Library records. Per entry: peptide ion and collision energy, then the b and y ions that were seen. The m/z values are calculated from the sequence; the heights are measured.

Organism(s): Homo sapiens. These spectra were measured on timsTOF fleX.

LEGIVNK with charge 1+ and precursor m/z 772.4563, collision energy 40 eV
• 261.156|60 y2+
• 300.155|95 b3+
• 360.224|63 y3+
• 413.239|100 b4+
• 512.308|59 b5+
• 530.330|62 y5+
• 626.351|54 b6+
• 659.372|40 y6+

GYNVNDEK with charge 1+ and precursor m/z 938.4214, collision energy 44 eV
• 335.135|73 b3+
• 391.182|100 y3+
• 434.203|48 b4+
• 505.225|97 y4+
• 604.294|52 y5+
• 663.273|63 b6+
• 718.337|75 y6+
• 792.316|61 b7+
• 881.400|41 y7+

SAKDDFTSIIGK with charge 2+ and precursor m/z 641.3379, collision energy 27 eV
• 517.334|100 y5+
• 664.294|96 b6+
• 765.341|69 b7+
• 765.451|89 y7+
• 880.477|60 y8+
• 965.457|54 b9+
• 995.504|74 y9+
• 1078.542|34 b10+
• 1123.599|56 y10+

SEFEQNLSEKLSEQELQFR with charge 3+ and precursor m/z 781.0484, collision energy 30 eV
• 322.187|29 y2+
• 450.246|44 y3+
• 596.778|83 b10++
• 825.386|100 b14++
• 848.378|27 b7+
• 1063.032|53 y17++
• 1084.013|69 b18++
• 1305.632|54 b11+

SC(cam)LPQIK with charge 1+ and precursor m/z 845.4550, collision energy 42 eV
• 361.154|72 b3+
• 388.255|69 y3+
• 485.308|91 y4+
• 586.265|100 b5+
• 598.392|94 y5+
• 699.349|75 b6+
• 758.423|88 y6+